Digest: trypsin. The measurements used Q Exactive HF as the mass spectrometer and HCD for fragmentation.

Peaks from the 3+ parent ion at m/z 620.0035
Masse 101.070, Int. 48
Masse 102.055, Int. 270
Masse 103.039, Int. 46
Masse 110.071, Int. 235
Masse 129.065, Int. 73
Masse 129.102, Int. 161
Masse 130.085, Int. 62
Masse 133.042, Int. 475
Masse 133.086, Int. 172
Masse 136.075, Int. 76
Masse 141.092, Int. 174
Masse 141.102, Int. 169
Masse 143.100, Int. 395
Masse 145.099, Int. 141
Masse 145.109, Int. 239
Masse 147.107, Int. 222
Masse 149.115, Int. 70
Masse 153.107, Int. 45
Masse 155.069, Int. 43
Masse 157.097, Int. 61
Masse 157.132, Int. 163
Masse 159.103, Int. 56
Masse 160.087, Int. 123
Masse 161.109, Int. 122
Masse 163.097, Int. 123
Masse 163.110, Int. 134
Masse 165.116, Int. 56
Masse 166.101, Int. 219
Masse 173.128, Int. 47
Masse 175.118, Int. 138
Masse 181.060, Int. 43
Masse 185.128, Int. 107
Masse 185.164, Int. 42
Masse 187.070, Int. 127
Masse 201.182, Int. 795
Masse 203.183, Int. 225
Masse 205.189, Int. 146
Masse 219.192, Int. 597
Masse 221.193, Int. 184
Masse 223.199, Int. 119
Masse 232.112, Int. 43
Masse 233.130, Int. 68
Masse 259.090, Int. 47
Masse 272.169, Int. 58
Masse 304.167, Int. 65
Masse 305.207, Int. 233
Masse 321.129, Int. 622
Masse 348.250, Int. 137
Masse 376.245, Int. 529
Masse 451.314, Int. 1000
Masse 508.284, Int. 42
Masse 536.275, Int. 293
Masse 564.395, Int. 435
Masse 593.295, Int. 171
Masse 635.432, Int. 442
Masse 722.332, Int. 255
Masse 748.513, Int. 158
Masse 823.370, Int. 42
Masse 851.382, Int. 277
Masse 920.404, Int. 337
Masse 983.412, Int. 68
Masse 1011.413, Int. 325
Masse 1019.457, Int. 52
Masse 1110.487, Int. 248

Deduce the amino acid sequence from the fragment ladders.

Precursor: m/z 620.0035; charge: 3+; neutral mass: 1856.989 Da.

Starting from water plus a proton (19.018), the y series reads from the C-terminus:
y1 451.314: +432.296 = K(+304.21)
y2 564.395: +113.081 = L/I
y3 635.432: +71.037 = A
y4 748.513: +113.081 = L/I
The last y ion falls 1109.48 short of MH+, which corresponds to a stretch that the mass alone does not identify

b series, N-terminal residue first, counted from a proton (1.007):
b1 376.245: +375.238 = A with the terminal +304.21
b2 536.275: +160.030 = C(+57.02)
b3 593.295: +57.020 = G
b4 722.332: +129.037 = E
b5 851.382: +129.050 = E
b6 1011.413: +160.031 = C(+57.02)
b7 1110.487: +99.074 = V

The matched peptide reads (itraq8)-AC(cam)GEEC(cam)VIAIK(itraq8) and has a calculated mass of 1856.995 Da. Note that the steps do not separate L from I.

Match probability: 99%
Peak annotations: {"Imm-E": 102.055, "Imm-C(cam)": 133.042, "tag ion": 305.207, "a_1": 348.250, "b_1": 376.245, "y_1": 451.314, "a_2": 508.284, "b_2": 536.275, "y_2": 564.395, "b_3": 593.295, "y_3": 635.432, "b_4": 722.332, "y_4": 748.513, "b_5": 851.382, "a_6": 983.412, "b_6": 1011.413, "b_7": 1110.487}